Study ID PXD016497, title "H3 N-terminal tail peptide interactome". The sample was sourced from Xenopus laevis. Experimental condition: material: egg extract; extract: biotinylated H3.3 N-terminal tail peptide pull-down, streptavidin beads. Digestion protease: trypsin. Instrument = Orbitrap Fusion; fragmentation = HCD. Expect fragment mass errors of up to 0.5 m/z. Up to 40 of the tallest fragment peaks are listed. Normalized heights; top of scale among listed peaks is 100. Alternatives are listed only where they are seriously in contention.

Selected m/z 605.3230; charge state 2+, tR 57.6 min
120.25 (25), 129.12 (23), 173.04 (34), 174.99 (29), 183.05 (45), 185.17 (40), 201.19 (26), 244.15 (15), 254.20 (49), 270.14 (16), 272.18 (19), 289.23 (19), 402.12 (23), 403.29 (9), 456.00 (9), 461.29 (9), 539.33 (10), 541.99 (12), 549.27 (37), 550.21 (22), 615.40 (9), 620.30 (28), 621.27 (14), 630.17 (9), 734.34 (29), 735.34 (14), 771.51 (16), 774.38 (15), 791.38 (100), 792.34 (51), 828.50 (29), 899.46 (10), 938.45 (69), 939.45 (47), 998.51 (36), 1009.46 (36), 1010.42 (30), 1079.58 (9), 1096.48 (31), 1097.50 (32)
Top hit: LSAFGNAFLNR (99%)
Precursor error: +1.0 ppm
Matched intensity: 71%
Bonds covered: 10 of 10
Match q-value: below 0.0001
Stretches of unproven order: none
Fragment ions:
120.25 25 n/a
129.12 23 n/a
173.04 34 a2
174.99 29 y1
183.05 45 b2-H2O
185.17 40 n/a
201.19 26 b2
244.15 15 a3
254.20 49 b3-H2O
270.14 16 n/a
272.18 19 b3
289.23 19 y2
402.12 23 y3
403.29 9 n/a
456.00 9 n/a
461.29 9 n/a
539.33 10 n/a
541.99 12 n/a
549.27 37 y4
550.21 22 n/a
615.40 9 n/a
620.30 28 y5
621.27 14 y5 13C
630.17 9 n/a
734.34 29 y6
735.34 14 y6 13C
771.51 16 n/a
774.38 15 y7-NH3
791.38 100 y7
792.34 51 y7 13C
828.50 29 n/a
899.46 10 n/a
938.45 69 y8
939.45 47 y8 13C
998.51 36 n/a
1009.46 36 y9
1010.42 30 y9 13C
1079.58 9 y10-NH3
1096.48 31 y10
1097.50 32 n/a